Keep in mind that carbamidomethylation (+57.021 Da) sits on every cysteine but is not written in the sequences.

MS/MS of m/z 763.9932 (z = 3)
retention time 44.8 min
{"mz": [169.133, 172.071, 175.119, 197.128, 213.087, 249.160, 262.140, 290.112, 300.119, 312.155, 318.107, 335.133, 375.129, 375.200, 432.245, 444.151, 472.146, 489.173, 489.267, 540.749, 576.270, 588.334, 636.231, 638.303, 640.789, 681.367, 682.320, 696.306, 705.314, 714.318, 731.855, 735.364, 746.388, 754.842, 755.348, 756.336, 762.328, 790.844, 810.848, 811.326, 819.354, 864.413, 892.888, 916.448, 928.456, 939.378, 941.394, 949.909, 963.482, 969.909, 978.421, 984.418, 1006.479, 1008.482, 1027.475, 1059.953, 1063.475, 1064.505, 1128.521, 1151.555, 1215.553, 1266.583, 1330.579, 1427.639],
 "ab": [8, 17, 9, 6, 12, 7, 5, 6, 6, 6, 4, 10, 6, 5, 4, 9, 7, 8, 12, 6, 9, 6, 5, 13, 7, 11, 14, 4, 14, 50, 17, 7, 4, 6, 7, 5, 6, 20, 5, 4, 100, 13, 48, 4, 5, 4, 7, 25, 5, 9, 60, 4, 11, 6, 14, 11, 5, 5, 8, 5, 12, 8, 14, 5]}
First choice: GNYGNFGGNEEAGGGRDWNYR (prob. 0.99)
Modifications: none; Chemical formula: C97H132N32O34; Calculated monoisotopic mass: 2288.9584 Da; Mass error: -0.3 ppm; Bonds covered: 13 of 20; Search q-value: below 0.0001; Protein: Eukaryotic translation initiation factor 4H (100114300, A0A7M7HDG2); Organism: Nasonia vitripennis; Precursor neutral mass: 2288.958 Da
Annotation: 172.071 (b2), 175.119 (y1), 318.107 (b3-NH3), 335.133 (b3), 375.129 (b4-NH3), 489.173 (b5-NH3), 540.749 (y9++), 576.270 (y10++), 638.303 (y4), 640.789 (y11++), 696.306 (y12-H2O++), 705.314 (y12++), 762.328 (y13++), 790.844 (y14++), 810.848 (y15-NH3++), 819.354 (y15++), 892.888 (y16++), 941.394 (y17-NH3++), 949.909 (y17++), 969.909 (y18-NH3++), 978.421 (y18++), 1059.953 (y19++), 1063.475 (y9-NH3)
Probable co-eluting peptide: VPDSTYEM[+15.9949]VGGLDK (2+), giving 197.128 (b2), 262.140 (y2), 312.155 (b3), 432.245 (y4), 489.267 (y5), 588.334 (y6), 735.364 (y7), 864.413 (y8), 939.378 (b8), 1027.475 (y9), 1128.521 (y10), 1215.553 (y11), 1330.579 (y12), 1427.639 (y13)

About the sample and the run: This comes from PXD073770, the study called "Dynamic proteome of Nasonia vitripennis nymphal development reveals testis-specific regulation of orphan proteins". Derived from Nasonia vitripennis. Enzyme: trypsin. Note that the instrument was Q Exactive HF.